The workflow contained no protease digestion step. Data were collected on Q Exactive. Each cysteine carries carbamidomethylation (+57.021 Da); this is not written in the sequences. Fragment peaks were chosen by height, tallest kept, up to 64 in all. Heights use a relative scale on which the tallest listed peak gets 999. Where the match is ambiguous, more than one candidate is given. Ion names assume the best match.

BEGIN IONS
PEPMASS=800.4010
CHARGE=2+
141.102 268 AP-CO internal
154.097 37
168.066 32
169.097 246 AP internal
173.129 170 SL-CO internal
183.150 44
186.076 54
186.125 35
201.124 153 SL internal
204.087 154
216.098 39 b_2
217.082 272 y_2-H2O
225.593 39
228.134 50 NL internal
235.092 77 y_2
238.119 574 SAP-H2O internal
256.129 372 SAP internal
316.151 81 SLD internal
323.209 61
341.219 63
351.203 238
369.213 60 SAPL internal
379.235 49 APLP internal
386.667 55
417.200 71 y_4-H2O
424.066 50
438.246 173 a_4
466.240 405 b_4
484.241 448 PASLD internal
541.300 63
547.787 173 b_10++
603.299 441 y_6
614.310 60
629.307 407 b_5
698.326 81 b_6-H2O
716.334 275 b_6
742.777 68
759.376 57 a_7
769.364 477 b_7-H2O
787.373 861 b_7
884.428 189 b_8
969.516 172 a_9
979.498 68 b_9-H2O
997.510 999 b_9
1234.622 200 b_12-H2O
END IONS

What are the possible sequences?
TNLHYSAPLPASLDT (confidence 90%)